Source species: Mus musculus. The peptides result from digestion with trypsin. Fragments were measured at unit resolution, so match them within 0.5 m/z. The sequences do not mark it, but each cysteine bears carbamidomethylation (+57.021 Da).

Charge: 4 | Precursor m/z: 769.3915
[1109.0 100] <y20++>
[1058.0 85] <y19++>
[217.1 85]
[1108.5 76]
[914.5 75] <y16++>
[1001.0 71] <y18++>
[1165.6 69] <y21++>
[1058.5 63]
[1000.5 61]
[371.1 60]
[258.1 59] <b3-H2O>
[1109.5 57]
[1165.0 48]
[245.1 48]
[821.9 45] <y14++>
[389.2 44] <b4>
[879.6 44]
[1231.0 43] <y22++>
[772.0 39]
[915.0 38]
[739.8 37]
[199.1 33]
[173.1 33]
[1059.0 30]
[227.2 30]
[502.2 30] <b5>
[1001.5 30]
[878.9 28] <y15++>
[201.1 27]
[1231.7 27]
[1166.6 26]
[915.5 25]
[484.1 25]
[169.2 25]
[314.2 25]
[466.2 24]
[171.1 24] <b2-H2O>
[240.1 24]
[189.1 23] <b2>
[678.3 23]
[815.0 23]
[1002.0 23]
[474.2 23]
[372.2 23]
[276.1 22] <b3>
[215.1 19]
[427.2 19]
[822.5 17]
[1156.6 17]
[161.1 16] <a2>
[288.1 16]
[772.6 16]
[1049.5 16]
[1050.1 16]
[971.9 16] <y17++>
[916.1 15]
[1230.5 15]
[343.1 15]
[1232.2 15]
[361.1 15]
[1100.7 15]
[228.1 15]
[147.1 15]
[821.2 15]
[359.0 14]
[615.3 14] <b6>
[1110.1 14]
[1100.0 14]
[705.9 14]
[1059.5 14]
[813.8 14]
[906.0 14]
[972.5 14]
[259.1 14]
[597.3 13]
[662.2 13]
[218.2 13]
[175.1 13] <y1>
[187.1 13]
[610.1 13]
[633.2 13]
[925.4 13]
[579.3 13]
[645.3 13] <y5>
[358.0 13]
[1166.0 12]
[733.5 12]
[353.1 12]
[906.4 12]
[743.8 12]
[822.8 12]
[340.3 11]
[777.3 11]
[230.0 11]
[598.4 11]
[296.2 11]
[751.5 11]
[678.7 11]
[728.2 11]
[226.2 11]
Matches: {"STSIIIMLTDGDANTGESRPEKIQENVR": "99%"}
Precursor mass error: +0.6 ppm; Bonds covered: 15 of 27; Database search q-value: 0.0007; From protein: Inter-alpha-trypsin inhibitor heavy chain H3 (Itih3, Q61704); Protein positions: 386-413; Protein's organism: Mus musculus; Precursor neutral mass: 3073.537 Da